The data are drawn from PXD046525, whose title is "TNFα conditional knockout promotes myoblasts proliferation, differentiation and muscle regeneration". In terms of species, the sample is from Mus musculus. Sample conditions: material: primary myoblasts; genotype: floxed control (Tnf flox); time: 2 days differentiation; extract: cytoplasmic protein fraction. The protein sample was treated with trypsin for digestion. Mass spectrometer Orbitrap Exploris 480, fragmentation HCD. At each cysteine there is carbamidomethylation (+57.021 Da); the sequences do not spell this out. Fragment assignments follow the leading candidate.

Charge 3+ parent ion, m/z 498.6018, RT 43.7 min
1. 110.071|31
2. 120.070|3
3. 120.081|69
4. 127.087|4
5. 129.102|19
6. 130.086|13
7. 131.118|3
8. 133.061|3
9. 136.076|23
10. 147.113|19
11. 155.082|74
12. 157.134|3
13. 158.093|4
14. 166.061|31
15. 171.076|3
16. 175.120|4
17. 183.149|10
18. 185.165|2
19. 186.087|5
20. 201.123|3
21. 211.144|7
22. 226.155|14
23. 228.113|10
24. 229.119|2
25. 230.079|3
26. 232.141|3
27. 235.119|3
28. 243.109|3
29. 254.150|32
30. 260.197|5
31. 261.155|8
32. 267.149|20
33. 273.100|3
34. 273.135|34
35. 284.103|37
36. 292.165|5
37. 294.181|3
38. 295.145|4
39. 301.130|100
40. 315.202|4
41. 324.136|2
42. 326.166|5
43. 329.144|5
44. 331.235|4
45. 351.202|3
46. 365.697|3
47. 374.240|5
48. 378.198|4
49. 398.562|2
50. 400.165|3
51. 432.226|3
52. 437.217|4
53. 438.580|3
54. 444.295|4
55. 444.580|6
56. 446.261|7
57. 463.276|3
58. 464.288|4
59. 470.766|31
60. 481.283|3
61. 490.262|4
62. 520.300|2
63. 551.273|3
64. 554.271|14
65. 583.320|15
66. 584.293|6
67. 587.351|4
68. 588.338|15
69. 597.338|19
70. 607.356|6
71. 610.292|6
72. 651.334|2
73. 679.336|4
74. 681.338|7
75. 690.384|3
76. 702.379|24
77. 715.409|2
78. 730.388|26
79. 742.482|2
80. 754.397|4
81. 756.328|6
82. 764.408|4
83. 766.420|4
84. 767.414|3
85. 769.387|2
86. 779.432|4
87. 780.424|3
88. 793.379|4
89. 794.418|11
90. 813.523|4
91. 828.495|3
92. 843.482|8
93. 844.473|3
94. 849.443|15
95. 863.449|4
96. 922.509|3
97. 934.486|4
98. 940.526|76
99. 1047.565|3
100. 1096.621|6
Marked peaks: 147.113 = y(1), 260.197 = y(2), 331.235 = y(3), 446.261 = y(4), 583.320 = y(5), 292.165 = y(5)^2, 730.388 = y(6), 365.697 = y(6)^2, 940.526 = y(8), 470.766 = y(8)^2, 520.300 = y(9)^2, 1096.621 = y(10), 597.338 = y(11)^2, 398.562 = y(11)^3, 301.130 = b(2), 554.271 = b(5), 326.166 = b(6)^2, 764.408 = b(7), 129.102 = y(1)-H2O, 130.086 = y(1)-NH3, 922.509 = y(8)-H2O, 588.338 = y(11)-H2O^2, 273.135 = a(2), 127.087 = internal PG-CO, 155.082 = internal PG, 183.149 = internal PI-CO, 211.144 = internal PI, 235.119 = internal HP, 254.150 = internal PGV, 351.202 = internal PGVP, 400.165 = internal FHD, 437.217 = internal HDAL, 464.288 = internal PGVPI, 681.338 = internal PIFHDA, 110.071 = imm. H, 120.081 = imm. F, 136.076 = imm. Y
Peptide call: YHPGVPIFHDALK, confident, 99%
Elemental formula: C72H104N18O17
Error: +0.6 ppm
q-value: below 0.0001
Protein match: Integrin beta-1-binding protein 2 (Itgb1bp2, Q9R000)
Protein positions: 26-38
Organism: Mus musculus
Residues whose order the peaks leave open: Y1-H2
Probably mixed in: FFDNVINK/2 at m/z 498.76, with 261.155 = y(2), 295.145 = b(2), 374.240 = y(3), 587.351 = y(5), 702.379 = y(6), 849.443 = y(7)